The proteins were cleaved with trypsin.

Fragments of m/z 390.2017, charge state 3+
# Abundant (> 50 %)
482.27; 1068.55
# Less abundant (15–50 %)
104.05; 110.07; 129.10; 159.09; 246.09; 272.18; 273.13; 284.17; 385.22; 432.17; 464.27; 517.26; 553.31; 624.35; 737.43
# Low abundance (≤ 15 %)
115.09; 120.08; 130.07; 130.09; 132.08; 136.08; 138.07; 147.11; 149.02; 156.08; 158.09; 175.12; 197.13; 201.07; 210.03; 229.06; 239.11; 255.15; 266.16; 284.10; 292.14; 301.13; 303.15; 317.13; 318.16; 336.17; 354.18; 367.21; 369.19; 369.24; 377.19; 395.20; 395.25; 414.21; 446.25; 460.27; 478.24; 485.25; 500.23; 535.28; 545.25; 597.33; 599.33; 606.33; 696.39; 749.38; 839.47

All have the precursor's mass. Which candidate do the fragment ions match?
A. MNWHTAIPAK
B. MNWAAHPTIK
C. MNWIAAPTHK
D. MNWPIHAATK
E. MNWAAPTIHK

C

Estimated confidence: 0.99
Identified fragments: 482.27 -> y4 | 624.35 -> y6 | 104.05 -> immonium M | 432.17 -> b3 | 110.07 -> immonium H | 464.27 -> y4-H2O | 159.09 -> immonium W | 284.17 -> y2 | 517.26 -> a4 | 246.09 -> b2 | 553.31 -> y5 | 273.13 -> NW-CO internal | 737.43 -> y7 | 129.10 -> y1-H2O | 385.22 -> y3 | 301.13 -> NW internal | 266.16 -> y2-H2O | 239.11 -> TH internal | 545.25 -> b4 | 147.11 -> y1 | 414.21 -> NWI internal | 130.09 -> y1-NH3 | 367.21 -> y3-H2O | 336.17 -> PTH internal | 606.33 -> y6-H2O | 318.16 -> PTH-H2O internal | 229.06 -> b2-NH3 | 485.25 -> NWIA internal